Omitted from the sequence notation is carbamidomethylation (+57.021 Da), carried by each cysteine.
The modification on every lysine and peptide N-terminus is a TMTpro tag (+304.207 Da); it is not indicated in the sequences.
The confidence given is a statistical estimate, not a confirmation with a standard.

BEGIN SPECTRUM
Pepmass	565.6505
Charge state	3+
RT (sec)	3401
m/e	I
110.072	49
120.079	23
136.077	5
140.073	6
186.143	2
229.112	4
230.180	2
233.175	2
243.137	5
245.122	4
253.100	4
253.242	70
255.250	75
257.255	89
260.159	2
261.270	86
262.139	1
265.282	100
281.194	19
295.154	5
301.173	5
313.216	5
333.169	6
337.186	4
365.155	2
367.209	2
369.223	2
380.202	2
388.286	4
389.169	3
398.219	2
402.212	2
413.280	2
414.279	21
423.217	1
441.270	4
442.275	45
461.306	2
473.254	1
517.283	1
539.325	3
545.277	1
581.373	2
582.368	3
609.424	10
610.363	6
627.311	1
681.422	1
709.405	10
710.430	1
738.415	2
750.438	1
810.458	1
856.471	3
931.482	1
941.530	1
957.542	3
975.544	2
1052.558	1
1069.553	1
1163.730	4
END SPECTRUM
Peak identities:
y3 709.405
y4 856.471
b1 442.275
b2 539.325
b3 610.363
b4 738.415
a1 414.279
a3 582.368
a4 710.430
int. TFK 681.422
imm H 110.072
imm F 120.079
Interpretation: HPAQTFKEE [high, 99%]
PTMs: only the fixed ones
Formula: C64[13C]14H121N15[15N]4O22
Mass error: +0.7 ppm
Backbone bonds with an ion: 6 of 8
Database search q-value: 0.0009
Source protein: Major facilitator superfamily domain-containing protein 10 isoform X1 (Mfsd10, A0A9J7HCE7)
Position in protein: 484-492
Species: Cricetulus griseus
Precursor neutral mass: 1693.930 Da

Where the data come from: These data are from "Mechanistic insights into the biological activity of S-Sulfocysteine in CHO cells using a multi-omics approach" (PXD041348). Sample source (organism): Cricetulus griseus. The sample: run type: fraction series; strain: CHO-K1 GS; material: cells; extract: tryptic peptides, high pH reversed-phase fraction; fraction: fraction 2. The proteins underwent trypsin digestion. Spectrometer: timsTOF Pro.